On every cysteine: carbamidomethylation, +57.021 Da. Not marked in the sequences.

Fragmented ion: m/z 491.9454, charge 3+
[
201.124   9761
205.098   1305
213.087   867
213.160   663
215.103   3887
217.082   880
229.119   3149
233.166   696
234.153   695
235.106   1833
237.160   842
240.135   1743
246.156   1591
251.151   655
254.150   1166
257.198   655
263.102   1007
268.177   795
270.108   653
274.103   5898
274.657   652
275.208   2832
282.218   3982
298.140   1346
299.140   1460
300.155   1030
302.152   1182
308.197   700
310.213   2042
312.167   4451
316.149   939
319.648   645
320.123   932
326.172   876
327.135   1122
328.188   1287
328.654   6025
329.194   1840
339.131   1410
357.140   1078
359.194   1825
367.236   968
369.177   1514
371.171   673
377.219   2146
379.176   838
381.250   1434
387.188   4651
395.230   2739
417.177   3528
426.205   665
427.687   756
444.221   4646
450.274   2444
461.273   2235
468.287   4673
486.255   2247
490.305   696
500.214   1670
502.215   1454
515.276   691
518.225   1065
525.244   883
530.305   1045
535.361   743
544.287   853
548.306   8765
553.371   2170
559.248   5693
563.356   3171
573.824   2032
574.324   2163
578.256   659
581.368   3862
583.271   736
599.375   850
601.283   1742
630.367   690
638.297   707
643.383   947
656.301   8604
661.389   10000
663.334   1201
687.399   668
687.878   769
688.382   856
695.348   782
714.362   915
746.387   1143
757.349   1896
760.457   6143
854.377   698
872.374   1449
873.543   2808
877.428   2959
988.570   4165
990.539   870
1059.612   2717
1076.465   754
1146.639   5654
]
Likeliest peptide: VDISADLVLSGEKK (99%)
Elemental formula: C64H112N16O23; Theoretical neutral mass: 1472.8086 Da; Error: +3.9 ppm; Intensity explained: 38%; Bonds covered: 11 of 13; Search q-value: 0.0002; Neutral mass: 1472.814 Da; Stretches of unproven order: G11-E12
Fragment matches: 215.10 -> b2+; 257.20 -> y2-H2O+; 274.10 -> internal SAD; 274.66 -> y5++; 275.21 -> y2+; 298.14 -> internal DIS-H2O; 300.16 -> internal ADL; 316.15 -> internal DIS; 328.19 -> b3+; 387.19 -> internal DISA; 461.27 -> y4+; 486.26 -> b5+; 530.31 -> y10++; 548.31 -> y5+; 573.82 -> y11++; 574.32 -> y11++ isotope; 583.27 -> b6-H2O+; 601.28 -> b6+; 630.37 -> y12++; 643.38 -> y6-H2O+; 661.39 -> y6+; 687.88 -> y13++; 688.38 -> y13++ isotope; 714.36 -> b7+; 760.46 -> y7+; 873.54 -> y8+; 988.57 -> y9+; 1059.61 -> y10+; 1146.64 -> y11+

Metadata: The analysed material came from Galleria mellonella. Recorded for this sample: material: saliva; time: larva; medium: beeswax. Enzyme used for proteolysis: trypsin. Spectra were acquired on Q Exactive HF.